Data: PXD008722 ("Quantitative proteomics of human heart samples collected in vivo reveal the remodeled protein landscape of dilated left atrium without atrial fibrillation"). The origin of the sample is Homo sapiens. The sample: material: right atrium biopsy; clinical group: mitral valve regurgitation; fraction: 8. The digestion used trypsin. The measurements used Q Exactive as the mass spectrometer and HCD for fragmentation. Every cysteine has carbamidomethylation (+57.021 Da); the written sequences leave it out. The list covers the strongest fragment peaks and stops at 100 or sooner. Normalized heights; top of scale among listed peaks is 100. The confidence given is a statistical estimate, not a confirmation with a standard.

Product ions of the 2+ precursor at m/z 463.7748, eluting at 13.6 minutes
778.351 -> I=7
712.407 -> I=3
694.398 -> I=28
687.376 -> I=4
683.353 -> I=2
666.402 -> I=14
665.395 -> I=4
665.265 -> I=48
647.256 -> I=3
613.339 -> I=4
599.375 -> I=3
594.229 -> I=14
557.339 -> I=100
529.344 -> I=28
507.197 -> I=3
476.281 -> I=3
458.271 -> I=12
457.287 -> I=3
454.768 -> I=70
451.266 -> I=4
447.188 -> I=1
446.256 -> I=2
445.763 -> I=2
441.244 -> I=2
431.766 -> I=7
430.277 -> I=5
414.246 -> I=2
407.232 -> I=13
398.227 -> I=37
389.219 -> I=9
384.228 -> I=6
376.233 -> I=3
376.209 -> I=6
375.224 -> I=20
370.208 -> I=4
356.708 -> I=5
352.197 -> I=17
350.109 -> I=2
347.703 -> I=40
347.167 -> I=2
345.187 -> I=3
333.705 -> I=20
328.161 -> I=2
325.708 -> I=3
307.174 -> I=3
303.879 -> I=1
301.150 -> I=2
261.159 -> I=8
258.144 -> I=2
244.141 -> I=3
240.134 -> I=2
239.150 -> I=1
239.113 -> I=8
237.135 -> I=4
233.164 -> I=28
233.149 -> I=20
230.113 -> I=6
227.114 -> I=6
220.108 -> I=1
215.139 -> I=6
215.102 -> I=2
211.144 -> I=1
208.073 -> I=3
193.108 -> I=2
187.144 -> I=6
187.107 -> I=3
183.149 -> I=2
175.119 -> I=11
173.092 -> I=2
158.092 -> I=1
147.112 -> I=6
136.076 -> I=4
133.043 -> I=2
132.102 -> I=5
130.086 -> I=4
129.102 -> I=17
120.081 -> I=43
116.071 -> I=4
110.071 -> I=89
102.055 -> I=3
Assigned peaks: {"y1": 132.102, "y2": 233.149, "y3": 370.208, "b2": 244.141, "b3": 345.187, "b4": 458.271, "b5": 557.339, "b6": 694.398, "b6^2+": 347.703, "b7^2+": 398.227, "y2-18": 215.139, "y3-18": 352.197, "y4-18": 451.266, "y6-18": 665.395, "b2-17": 227.114, "b3-17": 328.161, "b4-17": 441.244, "b7-18^2+": 389.219, "a4": 430.277, "a5": 529.344, "a6": 666.402, "parent-18^2+": 454.768, "internal VH": 237.135, "internal HT": 239.113, "imm H": 110.071}
What it could be:
- SRTIVHTL (prob. 0.99)
Elemental formula: C40H71N13O12; Mass error: +0.6 ppm; Share of listed intensity explained: 59%; Backbone bonds with an ion: 6 of 7; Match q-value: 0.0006; Taxon: Homo sapiens; Measured neutral mass: 925.535 Da
Probable second peptide in the scan: FLASCGDR, charge 2, m/z 463.21; its peaks: y1 175.119, b2 261.159, y3 347.167, y4 507.197, y5 594.229, y6 665.265, y7 778.351